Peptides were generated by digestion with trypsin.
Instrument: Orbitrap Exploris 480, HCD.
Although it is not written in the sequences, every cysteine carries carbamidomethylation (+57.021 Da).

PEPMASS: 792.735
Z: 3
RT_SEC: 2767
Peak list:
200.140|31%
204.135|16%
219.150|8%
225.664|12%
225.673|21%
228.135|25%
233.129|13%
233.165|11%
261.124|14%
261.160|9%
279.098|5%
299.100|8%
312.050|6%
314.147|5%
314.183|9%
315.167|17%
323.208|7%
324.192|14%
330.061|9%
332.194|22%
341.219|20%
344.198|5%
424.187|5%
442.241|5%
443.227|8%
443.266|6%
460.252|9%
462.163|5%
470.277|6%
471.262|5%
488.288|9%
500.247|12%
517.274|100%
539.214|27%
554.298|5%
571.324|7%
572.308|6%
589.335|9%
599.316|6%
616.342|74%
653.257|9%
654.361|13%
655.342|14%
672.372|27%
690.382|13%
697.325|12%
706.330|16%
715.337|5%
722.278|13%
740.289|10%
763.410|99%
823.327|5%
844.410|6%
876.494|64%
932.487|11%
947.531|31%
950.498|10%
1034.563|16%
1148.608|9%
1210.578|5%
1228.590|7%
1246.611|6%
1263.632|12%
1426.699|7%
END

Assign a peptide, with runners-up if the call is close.
QVLFTTPYYDNSALFVGQQGK
Certainty: 0.99

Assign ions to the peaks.
mz,ion
204.14,y2+
332.19,y3+
460.25,y4+
517.27,y5+
616.34,y6+
763.41,y7+
876.49,y8+
947.53,y9+
1034.56,y10+
1148.61,y11+
1263.63,y12+
1426.70,y13+
228.14,b2+
341.22,b3+
488.29,b4+
589.34,b5+
690.38,b6+
950.50,b8+
1228.59,b10+
314.18,y3-H2O+
315.17,y3-NH3+
442.24,y4-H2O+
443.23,y4-NH3+
500.25,y5-NH3+
599.32,y6-NH3+
1246.61,y12-NH3+
323.21,b3-H2O+
324.19,b3-NH3+
470.28,b4-H2O+
471.26,b4-NH3+
571.32,b5-H2O+
572.31,b5-NH3+
672.37,b6-H2O+
932.49,b8-H2O+
1210.58,b10-H2O+
200.14,a2+
233.13,int(PY-CO)
233.17,int(LF-CO)
261.12,int(PY)
261.16,int(LF)
279.10,int(YD)
314.15,int(GQQ)
424.19,int(PYY)
539.21,int(PYYD)
653.26,int(PYYDN)
740.29,int(PYYDNS)

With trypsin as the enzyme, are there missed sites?
There are none.

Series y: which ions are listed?
y2, y3, y4, y5, y6, y7, y8, y9, y10, y11, y12 and y13.

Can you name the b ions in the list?
b2, b3, b4, b5, b6, b8 and b10.

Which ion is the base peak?
The peak at m/z 517.274 comes from y5+, that is, the last 5 residues (GQQGK), charge 1+.